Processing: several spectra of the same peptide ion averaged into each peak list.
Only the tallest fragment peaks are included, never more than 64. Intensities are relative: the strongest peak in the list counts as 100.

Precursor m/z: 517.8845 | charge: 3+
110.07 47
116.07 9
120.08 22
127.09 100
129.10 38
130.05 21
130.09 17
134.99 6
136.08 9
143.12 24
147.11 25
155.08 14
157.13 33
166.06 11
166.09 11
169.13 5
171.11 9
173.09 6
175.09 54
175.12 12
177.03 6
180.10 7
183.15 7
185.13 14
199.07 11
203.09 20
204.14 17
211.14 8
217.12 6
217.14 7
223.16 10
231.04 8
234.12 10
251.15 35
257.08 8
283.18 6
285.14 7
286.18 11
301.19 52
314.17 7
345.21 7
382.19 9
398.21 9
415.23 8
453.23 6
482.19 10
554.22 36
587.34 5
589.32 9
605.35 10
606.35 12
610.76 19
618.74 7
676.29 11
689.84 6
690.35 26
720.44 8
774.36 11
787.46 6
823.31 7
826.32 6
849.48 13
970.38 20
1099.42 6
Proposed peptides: {"AMLHFC(+305.07)ENPGK": "very high, 99%"}
Modified residues: glutathionylation on C6 | Chemical formula: C64H98N18O21S3 | Species: Escherichia coli
Interpreted peaks: 147.11: y(1), 204.14: y(2), 301.19: y(3), 415.23: y(4), 1099.42: y(7), 618.74: y(8)²⁺, 203.09: b(2), 453.23: b(4), 129.10: y(1)-H2O, 130.09: y(1)-NH3, 283.18: y(3)-H2O, 175.09: a(2), 382.19: int. MLH, 398.21: int. LHF, 110.07: Imm-H, 120.08: Imm-F

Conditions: The sample is from Escherichia coli. Fragmentation type: HCD.